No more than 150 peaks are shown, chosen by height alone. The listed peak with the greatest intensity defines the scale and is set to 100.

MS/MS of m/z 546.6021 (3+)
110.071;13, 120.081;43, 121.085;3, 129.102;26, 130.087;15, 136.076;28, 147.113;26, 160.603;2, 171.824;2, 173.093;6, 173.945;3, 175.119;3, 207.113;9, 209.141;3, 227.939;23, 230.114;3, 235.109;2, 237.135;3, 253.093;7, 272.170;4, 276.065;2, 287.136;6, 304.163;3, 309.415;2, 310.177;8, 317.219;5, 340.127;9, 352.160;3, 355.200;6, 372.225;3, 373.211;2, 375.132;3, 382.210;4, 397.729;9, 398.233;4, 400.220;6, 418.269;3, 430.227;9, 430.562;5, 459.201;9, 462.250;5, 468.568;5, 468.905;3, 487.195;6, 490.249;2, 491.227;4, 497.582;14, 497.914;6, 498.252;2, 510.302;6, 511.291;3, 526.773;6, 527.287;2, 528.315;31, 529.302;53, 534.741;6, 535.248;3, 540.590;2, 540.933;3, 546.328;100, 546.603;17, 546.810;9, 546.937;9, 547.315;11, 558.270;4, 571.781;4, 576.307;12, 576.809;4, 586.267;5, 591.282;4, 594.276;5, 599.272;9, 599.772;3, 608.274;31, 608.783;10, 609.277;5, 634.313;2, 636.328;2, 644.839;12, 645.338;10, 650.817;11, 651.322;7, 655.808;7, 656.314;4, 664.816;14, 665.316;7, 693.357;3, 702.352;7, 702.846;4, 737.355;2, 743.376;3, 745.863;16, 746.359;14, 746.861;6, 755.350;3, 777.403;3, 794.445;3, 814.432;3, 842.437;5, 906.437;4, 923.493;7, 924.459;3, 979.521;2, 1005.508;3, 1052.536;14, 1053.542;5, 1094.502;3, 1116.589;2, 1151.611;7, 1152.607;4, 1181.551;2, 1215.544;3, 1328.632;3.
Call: FSDHVEEGRASIYK
Posterior probability: 0.99
Close rivals: -
Chemical formula: C72H108N20O24
Calculated mass: 1636.7845 Da
Precursor error: -0.0 ppm
Share of listed intensity explained: 57%
Cleavages seen: 11 of 13
Residues the ladder does not order: G8-A10
What each peak is: 147.113 = y1, 310.177 = y2, 510.302 = y4, 794.445 = y7, 397.729 = y7(2+), 923.493 = y8, 462.250 = y8(2+), 1052.536 = y9, 526.773 = y9(2+), 1151.611 = y10, 576.307 = y10(2+), 644.839 = y11(2+), 430.227 = y11(3+), 702.352 = y12(2+), 468.568 = y12(3+), 745.863 = y13(2+), 497.582 = y13(3+), 235.109 = b2, 487.195 = b4, 586.267 = b5, 1215.544 = b11, 608.274 = b11(2+), 1328.632 = b12, 664.816 = b12(2+), 129.102 = y1-H2O, 130.087 = y1-NH3, 636.328 = y11-NH3(2+), 693.357 = y12-H2O(2+), 599.272 = b11-H2O(2+), 655.808 = b12-H2O(2+), 737.355 = b13-H2O(2+), 207.113 = a2, 459.201 = a4, 558.270 = a5, 540.590 = prec-H2O(3+), 540.933 = prec-NH3(3+), 546.603 = prec(3+), 209.141 = internal HV-CO, 237.135 = internal HV, 253.093 = internal DH, 340.127 = internal SDH, 352.160 = internal DHV, 110.071 = Imm-H, 120.081 = Imm-F, 136.076 = Imm-Y, 121.085 = Imm-F iso1, 398.233 = y7(2+) iso1, 430.562 = y11(3+) iso1, 468.905 = y12(3+) iso1, 497.914 = y13(3+) iso1, 498.252 = y13(3+) iso2, 546.937 = prec(3+) iso1, 576.809 = y10(2+) iso1, 599.772 = b11-H2O(2+) iso1, 645.338 = y11(2+) iso1, 656.314 = b12-H2O(2+) iso1, 665.316 = b12(2+) iso1, 746.359 = y13(2+) iso1, 746.861 = y13(2+) iso2, 1053.542 = y9 iso1, 1152.607 = y10 iso1

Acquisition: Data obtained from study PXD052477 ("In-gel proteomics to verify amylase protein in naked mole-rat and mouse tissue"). Species listed for the study: Mus musculus and Heterocephalus glaber. The sample: extract: in-gel tryptic digest. enzyme=trypsin. Acquisition details: instrument Orbitrap Exploris 480, fragmentation HCD.